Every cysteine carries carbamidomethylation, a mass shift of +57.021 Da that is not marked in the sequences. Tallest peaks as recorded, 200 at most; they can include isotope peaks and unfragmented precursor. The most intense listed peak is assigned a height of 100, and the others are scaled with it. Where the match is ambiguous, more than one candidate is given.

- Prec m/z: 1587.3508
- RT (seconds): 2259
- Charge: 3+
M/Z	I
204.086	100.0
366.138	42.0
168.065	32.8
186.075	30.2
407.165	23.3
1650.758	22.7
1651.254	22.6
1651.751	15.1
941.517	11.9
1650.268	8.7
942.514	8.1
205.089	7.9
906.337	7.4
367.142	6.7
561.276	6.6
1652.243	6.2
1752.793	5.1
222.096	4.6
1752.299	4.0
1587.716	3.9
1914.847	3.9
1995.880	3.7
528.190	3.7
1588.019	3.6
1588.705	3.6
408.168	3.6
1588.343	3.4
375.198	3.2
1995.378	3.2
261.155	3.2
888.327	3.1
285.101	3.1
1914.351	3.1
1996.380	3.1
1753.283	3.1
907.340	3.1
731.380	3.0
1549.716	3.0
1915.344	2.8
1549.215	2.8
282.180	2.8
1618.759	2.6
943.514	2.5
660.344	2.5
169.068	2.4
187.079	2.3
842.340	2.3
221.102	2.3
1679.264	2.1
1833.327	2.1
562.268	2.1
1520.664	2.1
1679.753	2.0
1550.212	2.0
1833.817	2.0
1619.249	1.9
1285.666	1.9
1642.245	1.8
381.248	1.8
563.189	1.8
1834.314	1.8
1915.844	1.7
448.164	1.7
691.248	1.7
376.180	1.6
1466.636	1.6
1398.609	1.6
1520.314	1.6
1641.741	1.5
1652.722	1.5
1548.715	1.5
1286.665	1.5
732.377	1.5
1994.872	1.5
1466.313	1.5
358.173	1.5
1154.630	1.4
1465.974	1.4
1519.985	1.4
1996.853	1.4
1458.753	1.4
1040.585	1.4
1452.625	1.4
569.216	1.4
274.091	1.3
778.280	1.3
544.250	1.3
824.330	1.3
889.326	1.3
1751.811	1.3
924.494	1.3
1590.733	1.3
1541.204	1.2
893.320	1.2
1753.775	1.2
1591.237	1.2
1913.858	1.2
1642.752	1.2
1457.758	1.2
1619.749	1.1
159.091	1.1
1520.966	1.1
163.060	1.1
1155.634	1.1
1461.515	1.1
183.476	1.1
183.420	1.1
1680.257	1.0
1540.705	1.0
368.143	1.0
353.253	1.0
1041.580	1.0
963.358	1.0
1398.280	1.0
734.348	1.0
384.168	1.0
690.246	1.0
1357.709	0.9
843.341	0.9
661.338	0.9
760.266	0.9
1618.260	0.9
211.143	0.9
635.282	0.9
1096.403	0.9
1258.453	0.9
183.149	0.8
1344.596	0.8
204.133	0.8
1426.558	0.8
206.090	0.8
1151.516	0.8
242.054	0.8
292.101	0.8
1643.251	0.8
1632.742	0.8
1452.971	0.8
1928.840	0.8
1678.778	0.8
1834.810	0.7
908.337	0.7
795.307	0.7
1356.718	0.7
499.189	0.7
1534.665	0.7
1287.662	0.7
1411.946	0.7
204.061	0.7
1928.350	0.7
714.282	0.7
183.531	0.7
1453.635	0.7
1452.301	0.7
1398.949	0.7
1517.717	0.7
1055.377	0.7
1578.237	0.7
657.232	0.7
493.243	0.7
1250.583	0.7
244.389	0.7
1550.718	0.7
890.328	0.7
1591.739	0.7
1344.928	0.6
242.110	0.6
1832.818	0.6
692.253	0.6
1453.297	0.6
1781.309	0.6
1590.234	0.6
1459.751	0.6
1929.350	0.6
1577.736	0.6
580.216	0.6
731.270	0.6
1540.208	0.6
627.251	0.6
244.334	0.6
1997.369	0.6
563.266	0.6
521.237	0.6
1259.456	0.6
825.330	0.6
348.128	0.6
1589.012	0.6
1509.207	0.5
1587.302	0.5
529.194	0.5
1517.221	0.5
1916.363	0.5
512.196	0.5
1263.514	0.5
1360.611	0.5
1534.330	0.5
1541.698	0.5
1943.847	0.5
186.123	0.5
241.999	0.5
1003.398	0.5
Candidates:
#1 M[+15.9949]HYDQSQPPYYN[+1663.6082]VTAMNVPIAVWNGGK | probable
Modifications: oxidation on M1 and an N-glycan of composition HexNAc5Hex4 on N12 | Theoretical neutral mass: 4759.0351 Da | Explained intensity: 71% | Bonds covered: 16 of 26 | Order not fixed by the main ion series: M1-H2, P8-V13, T14-A15, P19-I20, G25-K27
Marked peaks:
- HexNAc oxonium, 204.086
- HexHexNAc oxonium, 366.138
- HexNAc-2H2O oxonium, 168.065
- HexNAc-H2O oxonium, 186.075
- Y1(2+) 13C, 1650.758
- Y1(2+) 13C2, 1651.254
- Y1(2+) 13C3, 1651.751
- y(9), 941.517
- Y1(2+), 1650.268
- y(9) 13C, 942.514
- HexNAc oxonium 13C, 205.089
- b(7), 906.337
- HexHexNAc oxonium 13C, 367.142
- y(5), 561.276
- Y4(2+) 13C2, 1914.847
- Y5(2+) 13C2, 1995.880
- Hex2HexNAc oxonium, 528.190
- y(4), 375.198
- Y5(2+) 13C, 1995.378
- y(3), 261.155
- b(7)-18, 888.327
- b(2), 285.101
- Y4(2+) 13C, 1914.351
- Y5(2+) 13C3, 1996.380
- b(7) 13C, 907.340
- y(7), 731.380
- Y0(2+) 13C2, 1549.716
- Y4(2+) 13C3, 1915.344
- Y0(2+) 13C, 1549.215
- int(PIA), 282.180
- y(9) 13C2, 943.514
- y(6), 660.344
- HexNAc-2H2O oxonium 13C, 169.068
- HexNAc-H2O oxonium 13C, 187.079
- b(7)-64, 842.340
- b(2)-64, 221.102
- Y0(2+) 13C3, 1550.212
- y(12), 1285.666
- int(VPIA), 381.248
- b(4), 563.189
- b(3), 448.164
- b(5), 691.248
- Y0(2+), 1548.715
- y(12) 13C, 1286.665
- y(7) 13C, 732.377
- Y5(2+), 1994.872
- y(4)-17, 358.173
- y(11), 1154.630
- y(14) 13C, 1458.753
- y(10), 1040.585
- b(6), 778.280
- y(5)-17, 544.250
- b(7)-18 13C, 889.326
- y(9)-17, 924.494
- Y4(2+), 1913.858
- y(14), 1457.758
- immonium W, 159.091
- y(11) 13C, 1155.634
- HexHexNAc oxonium 13C2, 368.143
- y(10) 13C, 1041.580
- int(PPYYNV), 734.348
- b(3)-64, 384.168
- b(7)-64 13C, 843.341
- int(PI), 211.143
- int(PPYYN), 635.282
- int(PI-28), 183.149
- HexNAc oxonium 13C2, 206.090
- b(7) 13C2, 908.337
- b(4)-64, 499.189
- y(12) 13C2, 1287.662
- b(6)-64, 714.282
- b(7)-18 13C2, 890.328
- b(5) 13C, 692.253
- y(14) 13C2, 1459.751
- b(5)-64, 627.251
- int(PPYY), 521.237
- Hex2HexNAc oxonium 13C, 529.194
- y(2)-18, 186.123

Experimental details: Digestion: trypsin. Fragmentation = HCD.